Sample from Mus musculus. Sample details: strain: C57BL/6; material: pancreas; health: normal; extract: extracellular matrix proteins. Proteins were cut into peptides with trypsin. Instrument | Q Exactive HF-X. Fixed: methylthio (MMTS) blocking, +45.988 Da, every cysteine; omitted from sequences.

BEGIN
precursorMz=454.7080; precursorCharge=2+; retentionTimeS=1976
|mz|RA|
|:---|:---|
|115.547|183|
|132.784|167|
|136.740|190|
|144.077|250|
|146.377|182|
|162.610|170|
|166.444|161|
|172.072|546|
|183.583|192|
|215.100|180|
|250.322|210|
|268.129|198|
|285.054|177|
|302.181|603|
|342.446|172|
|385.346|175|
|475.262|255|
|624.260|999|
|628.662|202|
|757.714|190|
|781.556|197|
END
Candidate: NGLCVNSR (prob. 90%)
PTMs: only the fixed ones
Formula: C34H61N13O12S2
Calculated monoisotopic mass: 907.4004 Da
Error: +1.1 ppm
Cleavages seen: 3 of 7
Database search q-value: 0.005
Annotated peaks:
a2: 144.077
b2: 172.072
b3-NH3: 268.129
y4: 475.262
y5: 624.260